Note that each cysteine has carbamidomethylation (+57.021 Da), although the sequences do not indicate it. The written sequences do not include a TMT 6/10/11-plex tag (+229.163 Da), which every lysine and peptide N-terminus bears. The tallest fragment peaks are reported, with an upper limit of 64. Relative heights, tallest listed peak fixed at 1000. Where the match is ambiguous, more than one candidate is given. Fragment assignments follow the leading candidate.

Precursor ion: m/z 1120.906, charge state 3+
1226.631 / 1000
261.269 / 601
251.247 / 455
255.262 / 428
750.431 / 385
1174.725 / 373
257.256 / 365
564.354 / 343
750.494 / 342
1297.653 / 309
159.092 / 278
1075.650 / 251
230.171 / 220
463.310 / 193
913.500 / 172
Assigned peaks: 463.31 -> y2 +SK | 564.35 -> y3 +T | 750.43 -> y4 +W | 913.50 -> y5 +Y | 1226.63 -> y8 +PDT | 1297.65 -> y9 +A | 750.49 -> b2 +YK | 1075.65 -> b5 +PEV | 1174.73 -> b6 +V | 159.09 -> W immonium | 230.17 -> intact tag
What it could be: {"YKPEVVWSDGEWEAPDTYWTSK": 0.90}
Molecular formula: C149[13C]12H229N30[15N]3O45
Theoretical neutral mass: 3359.6959 Da
Explained intensity: 68%
Backbone bonds with an ion: 9 of 21
Order not shown by the fragments: Y1-K2, P3-V5, W7-E13, P15-T17, S21-K22

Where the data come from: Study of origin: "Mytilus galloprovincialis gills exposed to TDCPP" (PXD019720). The sample originates from Mytilus galloprovincialis. Sample conditions: run type: fraction series; material: gills; mixed conditions: control, solvent control (acetone) and TDCPP 10 µg/L at 7 and 28 days; extract: high pH reversed-phase peptide fraction; fraction: fraction 5. Cleaved with trypsin. Tandem mass spectra were obtained on LTQ Orbitrap Elite.